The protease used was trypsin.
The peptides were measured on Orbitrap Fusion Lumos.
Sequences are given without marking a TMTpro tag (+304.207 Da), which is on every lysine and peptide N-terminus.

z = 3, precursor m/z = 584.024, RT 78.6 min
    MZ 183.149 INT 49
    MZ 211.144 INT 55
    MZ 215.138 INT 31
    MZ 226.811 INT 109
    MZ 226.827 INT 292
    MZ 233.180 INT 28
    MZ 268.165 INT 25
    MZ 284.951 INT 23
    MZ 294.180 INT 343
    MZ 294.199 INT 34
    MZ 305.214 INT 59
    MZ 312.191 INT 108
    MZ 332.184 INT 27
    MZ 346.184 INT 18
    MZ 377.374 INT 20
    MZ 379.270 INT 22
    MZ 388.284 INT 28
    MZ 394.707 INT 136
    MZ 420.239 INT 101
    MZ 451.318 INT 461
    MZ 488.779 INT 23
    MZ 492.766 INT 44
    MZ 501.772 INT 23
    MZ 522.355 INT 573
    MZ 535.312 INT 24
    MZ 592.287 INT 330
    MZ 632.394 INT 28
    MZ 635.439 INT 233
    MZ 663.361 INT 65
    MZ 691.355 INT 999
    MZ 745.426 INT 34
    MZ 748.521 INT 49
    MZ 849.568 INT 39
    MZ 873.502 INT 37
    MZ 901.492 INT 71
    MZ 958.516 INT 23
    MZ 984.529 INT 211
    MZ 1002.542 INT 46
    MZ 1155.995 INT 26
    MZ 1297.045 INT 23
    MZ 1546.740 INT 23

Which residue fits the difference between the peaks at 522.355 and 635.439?
The spacing of 113.084 matches leucine or isoleucine (L/I), whose residue mass is 113.084.

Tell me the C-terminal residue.
Residue: lysine (K).

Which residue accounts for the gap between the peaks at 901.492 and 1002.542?
With a residue mass of 101.048, threonine (T) matches the gap of 101.050.

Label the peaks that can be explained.
451.318 is y1 +K | 522.355 is y2 +A | 635.439 is y3 +I | 748.521 is y4 +I | 849.568 is y5 +T | 420.239 is b1 +N[Deamidated] | 592.287 is b3 +GD | 691.355 is b4 +V | 901.492 is b6 +PL | 1002.542 is b7 +T | 984.529 is b7-H2O | 663.361 is a4 | 873.502 is a6 | 183.149 is internal-PL-CO | 211.144 is internal-PL | 215.138 is internal-LT | 294.180 is internal-PLT-H2O | 312.191 is internal-PLT | 305.214 is tag ion

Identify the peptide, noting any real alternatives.
N[Deamidated]GDVPLTIIAK
Certainty: confident

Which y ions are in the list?
y1, y2, y3, y4 and y5.

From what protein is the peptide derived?
Predicted permease YjgP/YjgQ family (Bd2471, Q6MKD0), residues 186 to 196.